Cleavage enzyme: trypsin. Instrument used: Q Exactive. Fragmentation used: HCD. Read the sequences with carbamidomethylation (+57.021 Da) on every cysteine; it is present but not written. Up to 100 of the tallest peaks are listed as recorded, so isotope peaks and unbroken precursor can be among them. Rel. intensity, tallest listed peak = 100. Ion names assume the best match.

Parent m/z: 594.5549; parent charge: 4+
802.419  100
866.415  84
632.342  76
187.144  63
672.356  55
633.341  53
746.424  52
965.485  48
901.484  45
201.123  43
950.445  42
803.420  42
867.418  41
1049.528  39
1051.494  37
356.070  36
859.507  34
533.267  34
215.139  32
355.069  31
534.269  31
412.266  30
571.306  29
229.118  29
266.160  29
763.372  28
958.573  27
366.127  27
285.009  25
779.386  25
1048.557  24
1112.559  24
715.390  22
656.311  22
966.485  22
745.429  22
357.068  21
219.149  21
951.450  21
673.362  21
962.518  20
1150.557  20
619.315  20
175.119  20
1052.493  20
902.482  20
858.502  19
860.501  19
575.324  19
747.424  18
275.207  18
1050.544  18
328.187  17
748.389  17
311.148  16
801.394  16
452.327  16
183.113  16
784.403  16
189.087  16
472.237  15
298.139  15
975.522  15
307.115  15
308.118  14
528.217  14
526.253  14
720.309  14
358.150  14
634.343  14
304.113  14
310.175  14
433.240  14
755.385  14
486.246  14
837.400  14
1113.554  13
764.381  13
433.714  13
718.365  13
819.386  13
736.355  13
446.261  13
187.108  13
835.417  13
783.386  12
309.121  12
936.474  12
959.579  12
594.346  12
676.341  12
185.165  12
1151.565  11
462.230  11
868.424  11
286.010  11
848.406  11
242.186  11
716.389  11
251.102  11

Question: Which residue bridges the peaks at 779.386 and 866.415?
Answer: It works out to 87.029, which fits serine (S) (residue mass 87.032).

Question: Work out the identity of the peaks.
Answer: y2 at 275.207, y3 at 412.266, y4 at 575.324, y5 at 632.342, y6 at 779.386, y7 at 866.415, y7^2+ at 433.714, y8 at 965.485, y9 at 1112.559, b2 at 215.139, b13^2+ at 755.385, y6-CH4SO at 715.390, y7-CH4SO at 802.419, y7-H2O at 848.406, y8-CH4SO at 901.484, y9-CH4SO at 1048.557, a2 at 187.144, internal TSD at 304.113, internal GYH at 358.150, internal SDY at 366.127, internal VFVS at 433.240, internal KEVD at 472.237, internal GYHK at 486.246, y5 isotope at 633.341, y5 2nd isotope at 634.343, y6-CH4SO isotope at 716.389, y7-CH4SO isotope at 803.420, y7 isotope at 867.418, y7 2nd isotope at 868.424, y8-CH4SO isotope at 902.482, y8 isotope at 966.485, y9 isotope at 1113.554

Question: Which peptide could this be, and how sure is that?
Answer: {"LTSDYLKEVDVFVSM[+15.9949]GYHKK": "99%"}

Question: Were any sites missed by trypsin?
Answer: 2, after K7 and K19.

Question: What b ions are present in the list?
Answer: b2 and b13.

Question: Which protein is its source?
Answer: Hyaluronan and proteoglycan link protein 1 (HAPLN1, P10915), residues 84 to 103.